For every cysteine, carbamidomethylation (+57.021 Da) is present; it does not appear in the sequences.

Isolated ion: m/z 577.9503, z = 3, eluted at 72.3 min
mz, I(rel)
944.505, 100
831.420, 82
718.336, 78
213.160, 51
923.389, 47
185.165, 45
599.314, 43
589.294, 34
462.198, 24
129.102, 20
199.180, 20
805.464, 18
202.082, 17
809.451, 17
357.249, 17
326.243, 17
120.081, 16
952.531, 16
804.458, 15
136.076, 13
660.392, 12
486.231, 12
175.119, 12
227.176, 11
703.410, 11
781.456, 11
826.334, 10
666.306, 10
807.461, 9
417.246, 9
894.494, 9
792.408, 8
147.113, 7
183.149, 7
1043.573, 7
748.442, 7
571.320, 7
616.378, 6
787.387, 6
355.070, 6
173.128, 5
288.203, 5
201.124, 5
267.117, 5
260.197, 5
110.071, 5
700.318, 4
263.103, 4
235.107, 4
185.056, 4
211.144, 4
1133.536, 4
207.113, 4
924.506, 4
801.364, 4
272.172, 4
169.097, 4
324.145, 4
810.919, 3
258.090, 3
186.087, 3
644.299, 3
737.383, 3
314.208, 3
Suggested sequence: REEAIPLPCMCVTR (fairly high, 90%)
Modified residues: only the fixed ones | Molecular formula: C71H122N22O22S3 | Theoretical neutral mass: 1730.8266 Da | Explained intensity: 21% | Cleavages seen: 6 of 13 | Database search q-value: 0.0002 | Protein: F-box only protein 30 (Fbxo30, Q8BJL1) | Location: 716-729 | Taxon: Mus musculus
Fragment ions:
175.12  y1
235.11  b4-NH3++
462.20  y7++
486.23  b4
571.32  a5
599.31  b5
666.31  y5
781.46  a7
809.45  b7
826.33  y6
923.39  y7
1133.54  y9
Likely co-fragmented peptide: VKPAPDETSFSEALLK/3 at m/z 577.98, with y1 147.11, y2 260.20, y6 660.39, b7 737.38, y7 807.46, y8 894.49

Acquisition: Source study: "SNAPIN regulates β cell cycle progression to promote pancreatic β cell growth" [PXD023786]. The sample originates from Mus musculus. Anti-Flag immunoprecipitation eluates from Min6 cells were reduced with DTT, alkylated with iodoacetamide, digested with trypsin on 10 kDa filters (FASP), desalted on StageTips, and analysed by shotgun LC-MS/MS on an Orbitrap Fusion Lumos. Experimental condition: strain: Min6; material: pancreatic beta cell line cells; treatment: anti-Flag pull-down; extract: Flag immunoprecipitation eluate. Protein digestion was performed with trypsin. Instrument and fragmentation method: Orbitrap Fusion Lumos, HCD.